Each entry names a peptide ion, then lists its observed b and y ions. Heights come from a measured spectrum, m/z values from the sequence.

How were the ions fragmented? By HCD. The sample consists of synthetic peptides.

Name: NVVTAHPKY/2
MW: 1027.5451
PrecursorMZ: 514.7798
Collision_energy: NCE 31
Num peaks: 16
182.0812 5 y1
214.1186 66 b2
310.1761 2 y2
313.1870 13 b3
358.6899 3 y6 2+
407.2289 38 y3
408.2242 14 y7 2+
414.2347 2 b4
457.7584 3 y8 2+
485.2718 2 b5
544.2878 8 y4
615.3250 9 y5
622.3307 3 b6
716.3726 44 y6
815.4410 100 y7
914.5094 2 y8

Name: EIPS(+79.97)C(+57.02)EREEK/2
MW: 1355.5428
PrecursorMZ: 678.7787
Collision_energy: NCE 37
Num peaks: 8
147.1128 100 y1
243.1339 79 b2
276.1554 82 y2
405.1980 20 y3
425.6898 28 y6 2+
561.2991 95 y4
690.3417 44 y5
850.3723 95 y6

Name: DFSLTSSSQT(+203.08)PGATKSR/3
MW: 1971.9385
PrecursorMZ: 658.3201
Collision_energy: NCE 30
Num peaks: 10
263.1026 95 b2
350.1347 56 b3
358.7061 8 y7 2+
661.8309 29 y11 2+
705.3470 62 y12 2+
716.4050 57 y7
755.8708 100 y13 2+
812.4128 34 y14 2+
855.9288 82 y15 2+
1020.5320 13 y8

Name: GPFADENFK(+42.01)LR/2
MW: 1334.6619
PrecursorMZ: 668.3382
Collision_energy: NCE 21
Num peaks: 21
155.0815 30 b2
175.1190 24 y1
288.2030 26 y2
302.1499 40 b3
373.1870 37 b4
458.3085 25 y3
488.2140 30 b5
517.7669 2 y8 2+
591.3011 27 y9 2+
605.3770 22 y4
617.2566 14 b6
639.8275 33 y10 2+
719.4199 34 y5
731.2995 6 b7
848.4625 38 y6
878.3679 7 b8
963.4894 100 y7
1034.5265 77 y8
1048.4734 9 b9
1161.5575 14 b10
1181.5950 33 y9

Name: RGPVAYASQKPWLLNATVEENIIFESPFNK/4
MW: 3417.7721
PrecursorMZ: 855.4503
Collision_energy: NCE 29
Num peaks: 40
147.1128 9 y1
261.1557 16 y2
408.2242 6 y3
410.2510 3 b4
481.2881 5 b5
505.2769 58 y4
529.7907 5 b10 2+
578.3171 5 b11 2+
584.9896 11 b16 3+
592.3090 50 y5
618.6722 8 b17 3+
644.3515 11 b6
651.6950 5 b18 3+
671.3568 5 b12 2+
694.7092 5 b19 3+
715.3886 12 b7
721.3515 34 y6
727.8988 16 b13 2+
784.4408 28 b14 2+
802.4206 6 b8
813.4324 36 b22 3+
841.4623 14 b15 2+
868.4199 100 y7
869.4384 42 y15 2+
876.9808 23 b16 2+
927.5047 31 b17 2+
930.4792 20 b9
977.0389 33 b18 2+
981.5040 91 y8
1041.5602 38 b19 2+
1053.5485 3 b28 3+
1058.5741 14 b10
1094.5880 9 y9
1106.0814 23 b20 2+
1163.1029 66 b21 2+
1208.6310 17 y10
1219.6450 23 b22 2+
1276.1870 6 b23 2+
1337.6736 5 y11
1466.7162 6 y12

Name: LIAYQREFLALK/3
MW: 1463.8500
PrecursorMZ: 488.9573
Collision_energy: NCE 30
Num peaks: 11
147.1128 11 y1
227.1754 8 b2
260.1969 8 y2
331.2340 4 y3
502.7980 2 y8 2+
584.3297 9 y9 2+
589.3344 1 b5
619.8482 100 y10 2+
676.3903 24 y11 2+
1021.5466 2 b8
1205.6677 2 b10

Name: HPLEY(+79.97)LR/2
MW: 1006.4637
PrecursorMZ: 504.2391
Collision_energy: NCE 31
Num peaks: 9
175.1190 11 y1
235.1190 39 b2
435.7097 65 y6 2+
531.2327 10 y3
660.2753 38 y4
720.2753 2 b5
773.3593 58 y5
833.3593 3 b6
870.4121 100 y6

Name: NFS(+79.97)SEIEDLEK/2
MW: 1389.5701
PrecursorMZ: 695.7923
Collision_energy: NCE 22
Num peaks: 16
147.1128 7 y1
262.1186 65 b2
276.1554 14 y2
389.2395 11 y3
429.1170 16 b3
504.2664 18 y4
633.3090 34 y5
638.7709 41 y10 2+
645.1916 16 b5
746.3931 37 y6
758.2756 9 b6
875.4357 21 y7
887.3182 5 b7
962.4677 44 y8
1129.4661 100 y9
1244.4718 5 b10

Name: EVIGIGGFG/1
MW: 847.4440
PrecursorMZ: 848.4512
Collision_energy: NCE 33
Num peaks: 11
223.1077 24 y2
229.1183 42 b2
280.1292 10 y3
337.1506 27 y4
342.2024 14 b3
399.2238 100 b4
450.2347 13 y5
507.2562 17 y6
512.3079 7 b5
620.3402 20 y7
626.3508 6 b7

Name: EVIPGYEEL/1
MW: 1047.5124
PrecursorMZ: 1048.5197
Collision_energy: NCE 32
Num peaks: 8
132.1019 2 y1
229.1183 10 b2
261.1445 3 y2
342.2024 1 b3
390.1871 1 y3
553.2504 3 y4
707.3246 100 y6
820.4087 7 y7

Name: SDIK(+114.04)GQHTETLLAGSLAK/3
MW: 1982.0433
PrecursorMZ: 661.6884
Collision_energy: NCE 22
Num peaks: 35
147.1128 5 y1
203.0663 9 b2
218.1499 2 y2
316.1503 9 b3
418.2660 3 y4
437.2738 2 y9 2+
440.7172 4 b7 2+
475.2875 19 y5
491.2411 8 b8 2+
546.3246 33 y6
552.3190 2 y11 2+
555.7623 21 b9 2+
558.2882 28 b4
606.2862 19 b10 2+
615.3097 3 b5
620.8484 16 y12 2+
659.4086 37 y7
662.8282 36 b11 2+
684.8777 4 y13 2+
713.3884 100 y14 2+
719.3702 30 b12 2+
743.3682 6 b6
754.8888 17 b13 2+
772.4927 14 y8
783.3995 3 b14 2+
826.9155 3 b15 2+
834.4574 81 y15 2+
873.5404 17 y9
880.4272 5 b7
883.4576 4 b16 2+
890.9995 23 y16 2+
918.9761 4 b17 2+
1002.5830 7 y10
1103.6306 7 y11
1110.5175 2 b9

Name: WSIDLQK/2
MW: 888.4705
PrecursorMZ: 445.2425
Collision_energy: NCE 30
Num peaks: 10
147.1128 24 y1
274.1186 11 b2
275.1714 20 y2
388.2554 22 y3
502.2296 2 b4
503.2824 38 y4
615.3137 2 b5
616.3665 42 y5
703.3985 100 y6
743.3723 6 b6